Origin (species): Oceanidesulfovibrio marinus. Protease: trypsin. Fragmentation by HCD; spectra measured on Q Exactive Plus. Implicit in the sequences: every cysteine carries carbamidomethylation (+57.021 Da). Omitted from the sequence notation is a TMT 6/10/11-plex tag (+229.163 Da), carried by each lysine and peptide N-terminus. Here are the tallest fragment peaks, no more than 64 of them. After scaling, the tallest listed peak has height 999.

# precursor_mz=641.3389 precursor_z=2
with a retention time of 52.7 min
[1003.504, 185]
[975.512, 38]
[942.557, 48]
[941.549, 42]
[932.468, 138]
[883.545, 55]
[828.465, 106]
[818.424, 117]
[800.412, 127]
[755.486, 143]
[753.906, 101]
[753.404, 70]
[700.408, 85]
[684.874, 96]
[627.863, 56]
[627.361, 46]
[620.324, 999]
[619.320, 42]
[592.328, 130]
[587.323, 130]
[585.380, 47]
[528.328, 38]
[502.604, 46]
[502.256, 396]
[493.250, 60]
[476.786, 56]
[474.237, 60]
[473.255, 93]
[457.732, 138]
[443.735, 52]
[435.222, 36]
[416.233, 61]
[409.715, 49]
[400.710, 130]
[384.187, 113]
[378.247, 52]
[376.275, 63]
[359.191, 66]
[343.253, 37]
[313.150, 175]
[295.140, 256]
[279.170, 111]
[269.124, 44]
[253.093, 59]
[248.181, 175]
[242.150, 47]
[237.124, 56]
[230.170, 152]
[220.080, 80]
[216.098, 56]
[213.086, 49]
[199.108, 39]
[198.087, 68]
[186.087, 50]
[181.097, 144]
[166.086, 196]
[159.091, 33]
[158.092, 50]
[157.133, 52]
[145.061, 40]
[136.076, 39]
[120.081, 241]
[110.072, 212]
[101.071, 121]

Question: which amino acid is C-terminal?
F (phenylalanine).

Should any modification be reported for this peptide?
Modifications to report: none.

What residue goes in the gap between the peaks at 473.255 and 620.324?
That is a gap of 147.069, so it matches phenylalanine (F) (residue mass 147.068).

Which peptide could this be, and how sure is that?
ADGFPTNALF
Estimated confidence: high

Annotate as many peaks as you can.
| m/z | ion |
|---|---|
| 166.086 | y1 |
| 279.170 | y2 |
| 416.233 | b2 |
| 473.255 | b3 |
| 620.324 | b4 |
| 818.424 | b6 |
| 932.468 | b7 |
| 1003.504 | b8 |
| 800.412 | b6-H2O |
| 592.328 | a4 |
| 975.512 | a8 |
| 295.140 | int PTN-H2O |
| 313.150 | int PTN |
| 384.187 | int PTNA |
| 120.081 | imm. F |
| 230.170 | intact tag |

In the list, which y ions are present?
y1 and y2.

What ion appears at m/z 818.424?
It is b6 at m/z 818.424: the first 6 residues (ADGFPT), charge 1+.

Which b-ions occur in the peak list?
b2, b3, b4, b6, b7 and b8.